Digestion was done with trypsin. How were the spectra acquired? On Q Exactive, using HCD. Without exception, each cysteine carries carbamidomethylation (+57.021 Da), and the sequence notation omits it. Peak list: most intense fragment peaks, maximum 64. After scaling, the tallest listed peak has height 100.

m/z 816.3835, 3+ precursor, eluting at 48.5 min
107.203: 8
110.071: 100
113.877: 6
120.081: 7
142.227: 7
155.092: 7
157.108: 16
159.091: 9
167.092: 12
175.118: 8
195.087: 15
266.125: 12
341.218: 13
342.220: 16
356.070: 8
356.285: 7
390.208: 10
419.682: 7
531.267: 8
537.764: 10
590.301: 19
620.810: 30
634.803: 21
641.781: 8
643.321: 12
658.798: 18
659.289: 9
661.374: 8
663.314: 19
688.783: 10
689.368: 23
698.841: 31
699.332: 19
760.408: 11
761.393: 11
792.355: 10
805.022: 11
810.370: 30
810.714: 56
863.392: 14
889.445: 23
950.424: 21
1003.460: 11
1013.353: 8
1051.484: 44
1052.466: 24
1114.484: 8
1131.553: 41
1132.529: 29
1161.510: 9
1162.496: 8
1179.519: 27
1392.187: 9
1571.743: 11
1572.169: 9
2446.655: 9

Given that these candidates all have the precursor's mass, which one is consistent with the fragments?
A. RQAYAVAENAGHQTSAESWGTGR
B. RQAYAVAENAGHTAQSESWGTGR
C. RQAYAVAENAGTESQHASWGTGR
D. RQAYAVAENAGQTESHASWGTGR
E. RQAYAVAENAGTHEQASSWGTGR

(A)

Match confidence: firm, 99%
Peaks accounted for:
110.071 imm(H)
157.108 y1-H2O
159.091 imm(W)
167.092 GH-CO internal
175.118 y1
195.087 GH internal
266.125 HQ internal
390.208 y4
537.764 b10++
590.301 b5
634.803 b12++
658.798 y12++
661.374 a6
663.314 y6
689.368 b6
698.841 b13++
760.408 b7
792.355 y7
810.370 precursor-H2O+++
810.714 precursor-NH3+++
863.392 y8
889.445 b8
950.424 y9
1051.484 y10
1131.553 b11
1161.510 y11-H2O
1162.496 y11-NH3
1179.519 y11